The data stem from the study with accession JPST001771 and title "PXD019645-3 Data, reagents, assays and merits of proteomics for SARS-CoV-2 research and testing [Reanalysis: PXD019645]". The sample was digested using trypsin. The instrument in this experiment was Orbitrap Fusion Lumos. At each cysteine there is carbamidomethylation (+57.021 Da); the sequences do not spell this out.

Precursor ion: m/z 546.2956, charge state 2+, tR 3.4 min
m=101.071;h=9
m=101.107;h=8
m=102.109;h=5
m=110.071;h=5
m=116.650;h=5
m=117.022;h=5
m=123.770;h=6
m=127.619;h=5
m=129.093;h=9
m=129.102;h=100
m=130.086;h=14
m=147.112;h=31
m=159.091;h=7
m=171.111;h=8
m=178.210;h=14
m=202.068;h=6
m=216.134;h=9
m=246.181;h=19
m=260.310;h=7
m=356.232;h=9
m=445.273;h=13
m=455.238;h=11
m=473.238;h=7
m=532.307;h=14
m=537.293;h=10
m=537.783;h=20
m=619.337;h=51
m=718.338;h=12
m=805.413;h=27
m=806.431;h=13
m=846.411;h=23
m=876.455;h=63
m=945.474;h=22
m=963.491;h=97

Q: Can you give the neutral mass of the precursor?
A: Mass (neutral) 1090.577 Da, computed as (m/z − 1.00728) × 2.

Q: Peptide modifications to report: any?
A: No, none.

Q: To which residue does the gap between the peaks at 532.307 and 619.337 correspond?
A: The peaks are 87.030 apart, matching serine (S) with residue mass 87.032.

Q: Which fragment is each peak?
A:
  147.112 y1
  246.181 y2
  445.273 y4
  532.307 y5
  619.337 y6
  805.413 y7
  876.455 y8
  963.491 y9
  216.134 b2
  718.338 b7
  846.411 b8
  945.474 b9
  473.238 b9^2
  129.102 y1-H2O
  130.086 y1-NH3
  455.238 b4-H2O
  101.107 a1
  537.293 parent-H2O^2
  537.783 parent-NH3^2
  101.071 imm. Q
  159.091 imm. W

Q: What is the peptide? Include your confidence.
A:
1. KSAWSSAQVK, secure

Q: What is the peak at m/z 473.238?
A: At m/z 473.238 the ion is b9^2, which denotes the first 9 residues (KSAWSSAQV), charge 2+.

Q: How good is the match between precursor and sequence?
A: By calculation the m/z is 546.2958, which means an error of -0.4 ppm.

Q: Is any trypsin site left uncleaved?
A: 1 in total, after K1.

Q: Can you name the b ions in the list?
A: b2, b7, b8 and b9.